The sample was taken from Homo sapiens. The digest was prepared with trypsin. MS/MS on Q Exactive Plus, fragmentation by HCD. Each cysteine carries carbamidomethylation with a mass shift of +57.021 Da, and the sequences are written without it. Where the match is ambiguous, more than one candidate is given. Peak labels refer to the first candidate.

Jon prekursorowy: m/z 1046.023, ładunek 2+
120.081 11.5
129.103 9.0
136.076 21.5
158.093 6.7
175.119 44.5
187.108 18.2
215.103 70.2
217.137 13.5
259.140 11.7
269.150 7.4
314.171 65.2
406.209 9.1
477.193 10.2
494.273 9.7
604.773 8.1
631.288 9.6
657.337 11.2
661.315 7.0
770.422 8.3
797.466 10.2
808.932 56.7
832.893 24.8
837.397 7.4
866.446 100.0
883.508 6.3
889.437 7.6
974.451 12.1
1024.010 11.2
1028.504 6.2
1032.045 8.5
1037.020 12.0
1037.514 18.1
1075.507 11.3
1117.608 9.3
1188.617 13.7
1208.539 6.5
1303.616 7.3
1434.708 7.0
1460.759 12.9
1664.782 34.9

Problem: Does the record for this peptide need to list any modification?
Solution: Negative.

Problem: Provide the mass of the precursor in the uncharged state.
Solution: Applying (m/z − 1.00728) × 2 yields 2090.031 Da.

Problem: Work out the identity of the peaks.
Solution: y_1 +R 175.119 | y_4 +AFT 494.273 | y_5 +Y 657.337 | y_6 +L 770.422 | y_7 +L 883.508 | y_9 +AY 1117.608 | y_13 1460.759 | y_14^2 +R 808.932 | y_15^2 +D 866.446 | b_5 631.288 | b_11 1208.539 | b_11^2 604.773 | b_12^2 +L 661.315 | b_13 +L 1434.708 | y_1-17 158.093 | y_2-17 259.140 | y_3-17 406.209 | b_12-18 1303.616 | a_2 217.137 | p-18^2 1037.020 | p-17^2 1037.514 | imm. F 120.081 | imm. Y 136.076

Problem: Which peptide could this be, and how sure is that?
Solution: MLDDRGNTAAYLLYAFTR - 99%

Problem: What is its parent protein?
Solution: Arginine--tRNA ligase, cytoplasmic (RARS1, P54136), residues 523 to 540.

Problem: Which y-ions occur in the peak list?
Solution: y1, y4, y5, y6, y7, y9, y13, y14 and y15.